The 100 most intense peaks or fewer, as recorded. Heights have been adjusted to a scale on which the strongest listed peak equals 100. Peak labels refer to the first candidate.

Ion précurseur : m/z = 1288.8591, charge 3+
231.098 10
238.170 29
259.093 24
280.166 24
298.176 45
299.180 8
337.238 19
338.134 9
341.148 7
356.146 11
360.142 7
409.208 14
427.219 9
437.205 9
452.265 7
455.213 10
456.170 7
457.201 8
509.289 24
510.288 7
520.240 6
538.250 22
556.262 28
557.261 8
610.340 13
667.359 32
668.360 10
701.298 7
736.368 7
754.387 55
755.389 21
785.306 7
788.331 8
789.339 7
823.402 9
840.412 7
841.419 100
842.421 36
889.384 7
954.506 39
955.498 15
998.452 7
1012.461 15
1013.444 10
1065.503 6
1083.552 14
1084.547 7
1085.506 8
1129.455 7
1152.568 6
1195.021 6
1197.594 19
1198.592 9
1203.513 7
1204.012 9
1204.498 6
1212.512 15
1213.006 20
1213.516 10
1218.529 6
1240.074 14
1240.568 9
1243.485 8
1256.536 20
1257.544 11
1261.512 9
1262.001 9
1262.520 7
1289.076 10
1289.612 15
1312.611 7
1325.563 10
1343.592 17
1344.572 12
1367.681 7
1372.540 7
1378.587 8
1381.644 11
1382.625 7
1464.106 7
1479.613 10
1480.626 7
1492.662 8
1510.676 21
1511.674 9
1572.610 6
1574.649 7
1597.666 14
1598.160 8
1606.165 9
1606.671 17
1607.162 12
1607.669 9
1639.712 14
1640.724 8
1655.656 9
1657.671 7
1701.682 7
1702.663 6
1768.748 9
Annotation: y9 841.419, y8 754.387, internal PVT 298.176, y10 954.506, y9 13C 842.421, y7 667.359, y2 238.170, b5 556.262, y5 509.289, internal PVT-H2O 280.166, b2 259.093, b5-H2O 538.250, y8 13C 755.389, y15-H3PO4 1510.676, y23-H3PO4 2+ 13C 1213.006, b13 1256.536, y12 1197.594, y3 337.238, b14 1343.592, y32-H3PO4 2+ 13C 1606.671, y23-H3PO4 2+ 1212.512, b11 1012.461, y11 1083.552, y16-H3PO4 1639.712, y6 610.340, y32-H3PO4 2+ 13C2 1607.162, b13 13C 1257.544, b3 356.146, y14-H3PO4 1381.644, y23-H3PO4 2+ 13C2 1213.516, b4 455.213, y14 1479.613, a2 231.098, b14-H2O 1325.563, y7 13C 668.360, y12 13C 1198.592, y17-H3PO4 1768.748, b3-H2O 338.134, y15-H3PO4 13C 1511.674, y9-H2O 823.402, a4 427.219, y32-H3PO4 2+ 1606.165, y32-H3PO4 2+ 13C3 1607.669, y23 2+ 1261.512, b4-H2O 437.205, y16-H3PO4 13C 1640.724, internal PVT 13C 299.180, b5 13C 557.261, y5 13C 510.288, y14 13C 1480.626, y4 452.265, internal PQD 341.148, y13 1312.611, y8-H2O 736.368, y11 13C 1084.547, internal PQDD 456.170
First choice: EEPVTPTSGGGPM[+15.9949]SPQDDEAEEES[+79.9663]DNELSSGTGDVSK[+4.0251]
Conf.: 99%
Modified residues: oxidation on M13, phosphorylation on S24 and a SILAC label on K37
Molecular formula: C150H231[2H]4N40O75PS
Theoretical neutral mass: 3863.5514 Da
Precursor error: +1.1 ppm
Matched intensity: 72%
Backbone bonds with an ion: 20 of 36
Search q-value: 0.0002
Protein: Rab GTPase-activating protein 1-like (RABGAP1L, Q5R372)
Neutral mass: 3863.555 Da
Residues whose order the peaks leave open: P6-G11, P12-M13, P15-E23, S36-K37

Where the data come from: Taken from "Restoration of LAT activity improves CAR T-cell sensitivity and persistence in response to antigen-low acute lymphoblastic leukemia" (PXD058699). The material is from Homo sapiens. Recorded for this sample: strain: Jurkat (CD22BBz CAR clone) co-incubated with NALM6; material: cells; time: 15 min co-incubation; extract: phosphopeptides (TiO2 and Fe-NTA enrichment); fraction: high pH fraction 5. The sample was digested using trypsin. These are HCD spectra acquired on Q Exactive HF-X.